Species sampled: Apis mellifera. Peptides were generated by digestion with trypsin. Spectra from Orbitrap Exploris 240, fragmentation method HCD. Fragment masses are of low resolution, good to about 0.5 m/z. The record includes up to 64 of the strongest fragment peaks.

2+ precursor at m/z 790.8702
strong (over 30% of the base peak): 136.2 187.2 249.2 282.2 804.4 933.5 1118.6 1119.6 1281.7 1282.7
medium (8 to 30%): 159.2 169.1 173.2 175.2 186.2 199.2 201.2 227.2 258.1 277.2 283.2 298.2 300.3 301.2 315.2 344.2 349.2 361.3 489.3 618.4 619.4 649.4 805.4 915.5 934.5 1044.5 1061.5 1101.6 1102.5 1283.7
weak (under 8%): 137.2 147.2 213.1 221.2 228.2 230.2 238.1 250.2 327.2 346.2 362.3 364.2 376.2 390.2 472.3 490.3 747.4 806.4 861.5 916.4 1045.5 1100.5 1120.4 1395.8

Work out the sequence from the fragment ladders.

Neutral mass 1579.726 Da (precursor m/z 790.8702, 2+).

The y ladder begins at 19.018 (water plus a proton) and is read from the C-terminus:
y1 175.2: +156.2 = R
y2 361.3: +186.1 = W
y3 489.3: +128.0 = K/Q
y4 618.4: +129.1 = E
y5 747.4: +129.0 = E
y6 804.4: +57.0 = G
y7 933.5: +129.1 = E
y8 1061.5: +128.0 = K/Q
y9 1118.6: +57.1 = G
y10 1281.7: +163.1 = Y
End of the y ladder to MH+: 299.0 = a gap, perhaps L/I + W

b series | from N-terminus | start H+ (1.007):
b(n) 187.2: +186.2 = a gap, perhaps W, or A + D, or E + G, or S + V
b(n) 300.3: +113.1 = L/I

Reading, N- to C-terminus: {186.2}LYG(K/Q)EGEE(K/Q)WR (unresolved stretches are given as masses). I and L are not distinguished.

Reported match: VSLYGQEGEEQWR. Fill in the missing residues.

Gap 186.2 -> VS (186.100)
Peptide mass: 1579.727 Da (calculated).

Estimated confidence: 0.99
Marked peaks: 175.2 = y1; 361.3 = y2; 489.3 = y3; 618.4 = y4; 747.4 = y5; 804.4 = y6; 933.5 = y7; 1061.5 = y8; 1118.6 = y9; 1281.7 = y10; 187.2 = b2; 300.3 = b3; 344.2 = y2-NH3; 472.3 = y3-NH3; 915.5 = y7-H2O; 1044.5 = y8-NH3; 1100.5 = y9-H2O; 1101.6 = y9-NH3; 169.1 = b2-H2O; 282.2 = b3-H2O; 136.2 = imm(Y); 362.3 = y2 isotope; 490.3 = y3 isotope; 619.4 = y4 isotope; 805.4 = y6 isotope; 934.5 = y7 isotope; 1045.5 = y8-NH3 isotope; 1102.5 = y9-NH3 isotope; 1119.6 = y9 isotope; 1282.7 = y10 isotope